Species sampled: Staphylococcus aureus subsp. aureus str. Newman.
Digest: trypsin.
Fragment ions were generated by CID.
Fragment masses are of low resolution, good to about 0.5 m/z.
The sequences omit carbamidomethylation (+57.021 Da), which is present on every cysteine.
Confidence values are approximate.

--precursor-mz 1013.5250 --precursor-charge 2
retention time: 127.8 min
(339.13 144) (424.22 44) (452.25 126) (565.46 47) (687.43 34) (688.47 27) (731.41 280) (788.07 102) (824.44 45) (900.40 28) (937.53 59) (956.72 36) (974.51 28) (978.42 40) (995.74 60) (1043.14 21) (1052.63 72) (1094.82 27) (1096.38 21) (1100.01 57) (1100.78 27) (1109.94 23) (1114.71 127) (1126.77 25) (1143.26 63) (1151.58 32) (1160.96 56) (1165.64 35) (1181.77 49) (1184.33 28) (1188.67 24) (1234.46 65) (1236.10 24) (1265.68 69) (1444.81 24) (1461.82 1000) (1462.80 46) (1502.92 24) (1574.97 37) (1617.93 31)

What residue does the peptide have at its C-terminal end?
Arginine, written R.

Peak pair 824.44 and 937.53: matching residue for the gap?
The match is leucine or isoleucine (L/I): gap 113.09, residue mass 113.08.

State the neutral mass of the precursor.
Computed: 2025.035 Da. Method: (m/z − 1.00728) × 2.

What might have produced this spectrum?
1. (pyro)-QVQIIPVNVDLHYDYAR [99%]

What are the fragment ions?
  339.13 b3+
  452.25 b4+
  565.46 b5+
  687.43 y5+
  731.41 y12++
  788.07 y13++
  824.44 y6+
  937.53 y7+
  956.72 b9-H2O+
  974.51 b9+
  1052.63 y8+
  1151.58 y9+
  1265.68 y10+
  1444.81 y12-NH3+
  1461.82 y12+
  1462.80 y12+ isotope
  1502.92 b13+
  1574.97 y13+
  1617.93 b14+

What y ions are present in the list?
y5, y6, y7, y8, y9, y10, y12 and y13.

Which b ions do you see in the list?
b3, b4, b5, b9, b13 and b14.

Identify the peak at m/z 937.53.
Ion y7+ is the peak at m/z 937.53: the last 7 residues (LHYDYAR), charge 1+.